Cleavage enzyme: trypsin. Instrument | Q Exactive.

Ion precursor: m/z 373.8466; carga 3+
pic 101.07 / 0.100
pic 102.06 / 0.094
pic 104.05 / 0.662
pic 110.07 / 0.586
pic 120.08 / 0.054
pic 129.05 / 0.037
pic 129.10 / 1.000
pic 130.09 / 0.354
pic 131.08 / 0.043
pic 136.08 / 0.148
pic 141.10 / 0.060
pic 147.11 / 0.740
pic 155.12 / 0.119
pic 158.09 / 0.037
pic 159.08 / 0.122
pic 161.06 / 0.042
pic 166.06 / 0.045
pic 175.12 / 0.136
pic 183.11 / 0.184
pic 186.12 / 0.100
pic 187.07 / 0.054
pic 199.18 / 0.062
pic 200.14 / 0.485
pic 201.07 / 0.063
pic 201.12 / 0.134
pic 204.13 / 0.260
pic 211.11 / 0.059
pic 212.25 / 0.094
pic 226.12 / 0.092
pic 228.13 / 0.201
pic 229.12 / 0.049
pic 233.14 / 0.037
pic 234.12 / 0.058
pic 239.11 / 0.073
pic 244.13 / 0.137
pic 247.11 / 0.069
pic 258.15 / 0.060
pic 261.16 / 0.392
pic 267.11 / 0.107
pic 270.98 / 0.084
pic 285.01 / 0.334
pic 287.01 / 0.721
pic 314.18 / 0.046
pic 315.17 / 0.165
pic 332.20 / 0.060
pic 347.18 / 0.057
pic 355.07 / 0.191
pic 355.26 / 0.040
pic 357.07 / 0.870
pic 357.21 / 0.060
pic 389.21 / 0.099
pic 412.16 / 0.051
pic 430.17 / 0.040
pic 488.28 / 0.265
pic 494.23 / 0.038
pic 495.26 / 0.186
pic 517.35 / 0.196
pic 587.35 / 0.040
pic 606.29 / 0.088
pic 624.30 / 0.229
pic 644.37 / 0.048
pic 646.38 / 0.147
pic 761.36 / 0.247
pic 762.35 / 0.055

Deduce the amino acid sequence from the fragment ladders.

The neutral mass is 1118.518 Da for the 3+ precursor at m/z 373.8466.

From a start of water plus a proton (19.018), the y ions read from the C-terminal end:
y1 147.11: +128.09 = K
y2 204.13: +57.02 = G
y3 332.20: +128.07 = Q
y4 495.26: +163.06 = Y
y5 624.30: +129.04 = E
y6 761.36: +137.06 = H
Interval from the last y ion to the full peptide (MH+): 358.17 = a stretch of undetermined residues

From these steps alone: {358.17}HEYQGK.

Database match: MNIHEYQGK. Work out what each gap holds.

- MNI: calculated 358.167, observed 358.17
Calculated mass 1118.518 Da; observed 1118.518 Da.

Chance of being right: 0.99
Ion assignments: y1-H2O at 129.10; y1 at 147.11; imm(M) at 104.05; imm(H) at 110.07; y1-NH3 at 130.09; y2 at 204.13; y6 at 761.36; y5 at 624.30; y4 at 495.26; y3-NH3 at 315.17; imm(Y) at 136.08; imm(Q) at 101.07; y2-H2O at 186.12; imm(E) at 102.06; y5-H2O at 606.29; y3 at 332.20; int HEY-H2O at 412.16; y3-H2O at 314.18; int HEY at 430.17